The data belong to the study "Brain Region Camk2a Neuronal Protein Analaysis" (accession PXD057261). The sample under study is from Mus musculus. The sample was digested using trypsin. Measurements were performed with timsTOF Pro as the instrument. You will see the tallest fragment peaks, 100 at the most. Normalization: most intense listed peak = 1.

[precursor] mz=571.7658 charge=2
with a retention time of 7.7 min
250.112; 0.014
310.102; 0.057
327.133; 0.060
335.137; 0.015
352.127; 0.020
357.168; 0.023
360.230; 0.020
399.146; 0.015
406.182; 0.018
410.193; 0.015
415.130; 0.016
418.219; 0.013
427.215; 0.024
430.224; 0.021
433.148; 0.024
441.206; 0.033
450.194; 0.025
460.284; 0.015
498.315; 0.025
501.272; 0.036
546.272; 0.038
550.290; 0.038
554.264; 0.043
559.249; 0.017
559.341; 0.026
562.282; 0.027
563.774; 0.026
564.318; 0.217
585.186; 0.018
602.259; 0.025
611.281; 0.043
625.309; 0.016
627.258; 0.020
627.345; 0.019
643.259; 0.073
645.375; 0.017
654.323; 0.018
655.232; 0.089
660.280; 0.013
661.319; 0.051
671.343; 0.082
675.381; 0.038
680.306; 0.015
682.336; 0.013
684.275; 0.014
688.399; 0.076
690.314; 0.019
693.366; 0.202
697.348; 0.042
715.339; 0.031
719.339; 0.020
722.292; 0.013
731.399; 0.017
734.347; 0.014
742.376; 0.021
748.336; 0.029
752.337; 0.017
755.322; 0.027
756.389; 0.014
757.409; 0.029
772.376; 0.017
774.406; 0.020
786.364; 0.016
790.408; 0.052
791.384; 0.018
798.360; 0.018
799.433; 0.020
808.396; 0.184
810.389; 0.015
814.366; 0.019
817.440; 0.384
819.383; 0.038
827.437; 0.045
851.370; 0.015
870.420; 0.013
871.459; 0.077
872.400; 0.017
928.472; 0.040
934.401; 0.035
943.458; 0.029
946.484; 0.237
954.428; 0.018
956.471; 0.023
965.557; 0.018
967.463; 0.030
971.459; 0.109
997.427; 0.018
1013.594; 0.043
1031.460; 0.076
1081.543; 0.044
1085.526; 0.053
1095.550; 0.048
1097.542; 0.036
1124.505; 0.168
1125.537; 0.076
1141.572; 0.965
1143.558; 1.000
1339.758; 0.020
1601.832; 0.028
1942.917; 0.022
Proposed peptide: GNYDEGFGRK
Confidence in the match: 90%
Competing matches: none close
Mods: none
Calculated mass: 1141.5152 Da
Precursor mass error: +1.6 ppm
Intensity explained: 13%
Precursor neutral mass: 1141.517 Da
Stretches of unproven order: G1-N2, G6-F7, G8-K10
Peaks accounted for:
ion	m/z
y5	564.318
y6	693.366
y7	808.396
y8	971.459
y3	360.230
y7-NH3	791.384
y8-NH3	954.428
b3	335.137